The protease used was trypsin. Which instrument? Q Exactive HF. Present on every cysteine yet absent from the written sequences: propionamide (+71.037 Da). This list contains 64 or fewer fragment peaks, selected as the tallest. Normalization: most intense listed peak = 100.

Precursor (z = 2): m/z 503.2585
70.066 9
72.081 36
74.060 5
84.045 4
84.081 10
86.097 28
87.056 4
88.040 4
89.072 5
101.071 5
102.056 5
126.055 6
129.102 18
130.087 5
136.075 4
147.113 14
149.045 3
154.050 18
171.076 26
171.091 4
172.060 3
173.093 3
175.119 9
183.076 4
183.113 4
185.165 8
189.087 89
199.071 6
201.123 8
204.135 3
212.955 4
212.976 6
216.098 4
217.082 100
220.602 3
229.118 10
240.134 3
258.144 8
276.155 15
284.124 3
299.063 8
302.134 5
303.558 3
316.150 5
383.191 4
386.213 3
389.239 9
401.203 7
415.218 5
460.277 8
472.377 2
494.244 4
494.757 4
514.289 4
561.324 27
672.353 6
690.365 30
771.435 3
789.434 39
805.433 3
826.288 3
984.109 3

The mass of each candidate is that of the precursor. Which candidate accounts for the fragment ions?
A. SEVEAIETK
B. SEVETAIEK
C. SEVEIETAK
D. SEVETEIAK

SEVETAIEK, listed as B. Matches (b and y ions) = 6 for A, 9 for B, 6 for C and 7 for D.

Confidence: 0.99
Fragment annotation:
- 147.113: y1
- 276.155: y2
- 389.239: y3
- 460.277: y4
- 561.324: y5
- 690.365: y6
- 789.434: y7
- 217.082: b2
- 316.150: b3
- 129.102: y1-H2O
- 130.087: y1-NH3
- 258.144: y2-H2O
- 672.353: y6-H2O
- 386.213: y7-H2O++
- 199.071: b2-H2O
- 189.087: a2
- 173.093: internal-TA
- 201.123: internal-EV-CO
- 229.118: internal-EV
- 284.124: internal-ETA-H2O
- 302.134: internal-ETA
- 401.203: internal-VETA
- 415.218: internal-ETAI
- 72.081: imm V
- 74.060: imm T
- 84.045: imm E-H2O
- 84.081: imm K-NH3
- 86.097: imm L/I
- 102.056: imm E